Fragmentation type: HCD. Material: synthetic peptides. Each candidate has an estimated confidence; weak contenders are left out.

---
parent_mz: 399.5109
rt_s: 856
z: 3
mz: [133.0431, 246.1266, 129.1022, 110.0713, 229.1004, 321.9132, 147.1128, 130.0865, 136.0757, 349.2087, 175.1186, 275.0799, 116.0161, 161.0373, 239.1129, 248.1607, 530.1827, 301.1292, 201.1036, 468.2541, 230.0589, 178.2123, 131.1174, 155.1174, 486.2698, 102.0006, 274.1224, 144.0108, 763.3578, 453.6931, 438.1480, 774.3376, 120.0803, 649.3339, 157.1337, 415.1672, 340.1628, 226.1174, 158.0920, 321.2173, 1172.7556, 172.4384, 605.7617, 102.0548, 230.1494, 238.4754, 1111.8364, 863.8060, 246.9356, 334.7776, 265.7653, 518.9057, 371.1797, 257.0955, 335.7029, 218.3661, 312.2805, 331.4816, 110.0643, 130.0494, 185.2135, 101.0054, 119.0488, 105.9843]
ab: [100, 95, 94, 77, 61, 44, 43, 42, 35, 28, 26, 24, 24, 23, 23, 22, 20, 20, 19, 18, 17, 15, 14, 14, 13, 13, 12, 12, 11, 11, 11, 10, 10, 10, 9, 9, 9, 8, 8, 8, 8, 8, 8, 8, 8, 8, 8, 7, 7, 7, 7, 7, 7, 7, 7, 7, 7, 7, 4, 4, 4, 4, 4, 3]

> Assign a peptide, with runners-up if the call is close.
C(cam)LC(cam)NYHTTK
Probability correct: 0.99

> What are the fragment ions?
y1 147.1128; y2 248.1607; y3 349.2087; y4 486.2698; y5 649.3339; b2 274.1224; y1-H2O 129.1022; y1-NH3 130.0865; y2-H2O 230.1494; y4-H2O 468.2541; y7-NH3++ 453.6931; b4-H2O 530.1827; a1 133.0431; a2 246.1266; internal-HT 239.1129; internal-C(cam)N 275.0799; internal-YH 301.1292; internal-HTT 340.1628; internal-C(cam)NY 438.1480; Imm-H 110.0713; Imm-Y 136.0757